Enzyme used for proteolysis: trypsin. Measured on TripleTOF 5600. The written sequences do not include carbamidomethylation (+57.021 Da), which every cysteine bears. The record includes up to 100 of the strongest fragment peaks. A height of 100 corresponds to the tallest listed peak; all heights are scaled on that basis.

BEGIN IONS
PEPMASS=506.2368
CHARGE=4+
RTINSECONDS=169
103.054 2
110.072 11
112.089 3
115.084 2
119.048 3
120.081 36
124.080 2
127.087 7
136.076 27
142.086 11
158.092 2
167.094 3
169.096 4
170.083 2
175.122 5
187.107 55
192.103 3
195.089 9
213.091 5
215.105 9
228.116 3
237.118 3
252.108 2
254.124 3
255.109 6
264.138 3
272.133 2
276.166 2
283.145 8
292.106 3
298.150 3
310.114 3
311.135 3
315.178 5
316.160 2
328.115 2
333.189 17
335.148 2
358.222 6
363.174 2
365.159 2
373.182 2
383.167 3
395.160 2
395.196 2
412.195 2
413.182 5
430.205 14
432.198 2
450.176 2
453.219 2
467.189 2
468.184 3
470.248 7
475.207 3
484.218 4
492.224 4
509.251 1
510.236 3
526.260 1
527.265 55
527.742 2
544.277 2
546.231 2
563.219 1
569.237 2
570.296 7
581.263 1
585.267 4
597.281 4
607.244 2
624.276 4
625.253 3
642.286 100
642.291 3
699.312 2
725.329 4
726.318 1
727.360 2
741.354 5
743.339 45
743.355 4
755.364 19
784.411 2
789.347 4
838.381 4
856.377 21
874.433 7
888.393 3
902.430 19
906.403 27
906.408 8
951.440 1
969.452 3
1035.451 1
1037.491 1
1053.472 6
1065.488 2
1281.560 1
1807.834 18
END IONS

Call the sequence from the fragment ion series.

The neutral mass calculated from the precursor m/z 506.2368 and charge 4+ is 2020.918 Da.

y series, C-terminal residue first, counted from water plus a proton (19.018):
y1 175.122: +156.104 = R
y2 276.166: +101.044 = T
y3 333.189: +57.023 = G
y4 470.248: +137.059 = H
y5 527.265: +57.017 = G
y6 642.291: +115.026 = D
y7 743.339: +101.048 = T
y8 906.408: +163.069 = Y
y9 1053.472: +147.064 = F
y? 1807.834: +754.362 = a stretch of undetermined residues
Subtracting the last y ion from MH+: 214.09 = a gap that may be D + V (this step gives no order)

Stepping through the b ions from the N-terminus, beginning from a proton (1.007):
b2 215.105: +214.098 = a gap that may be D + V (this step gives no order)
b? 741.354: +526.249 = a stretch of undetermined residues
b? 856.377: +115.023 = D
b? 969.452: +113.075 = L/I

Combined: [214.098 Da][526.249 Da]DLFYTDGHGTR. These steps give only the mass of each gap. Leu and Ile weigh the same, so both are written L.

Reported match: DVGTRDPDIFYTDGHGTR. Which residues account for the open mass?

214.098: DV, 214.095 by calculation
526.249: GTRDP, 526.250 by calculation
Whole peptide: calculated 2020.924 Da, measured 2020.918.

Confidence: confident
Peak labels: 110.072 -> imm. H, 120.081 -> imm. F, 136.076 -> imm. Y, 158.092 -> y1-NH3, 167.094 -> internal GH-CO, 175.122 -> y1, 187.107 -> a2, 195.089 -> internal GH, 215.105 -> b2, 252.108 -> internal GHG, 264.138 -> y5 2+, 272.133 -> internal RD, 276.166 -> y2, 310.114 -> internal DGH, 315.178 -> y3-H2O, 316.160 -> y3-NH3, 328.115 -> internal DPD, 333.189 -> y3, 363.174 -> y7-H2O 2+, 373.182 -> internal TRD, 430.205 -> internal GTRD, 453.219 -> y4-NH3, 470.248 -> y4, 484.218 -> internal RDPD, 509.251 -> y5-H2O, 510.236 -> y5-NH3, 527.265 -> y5, 624.276 -> y6-H2O, 642.291 -> y6, 725.329 -> y7-H2O, 726.318 -> y7-NH3, 741.354 -> b7, 743.339 -> y7, 838.381 -> b8-H2O, 856.377 -> b8, 888.393 -> y8-H2O, 906.408 -> y8, 951.440 -> b9-H2O, 969.452 -> b9, 1035.451 -> y9-H2O, 1053.472 -> y9, 1807.834 -> y16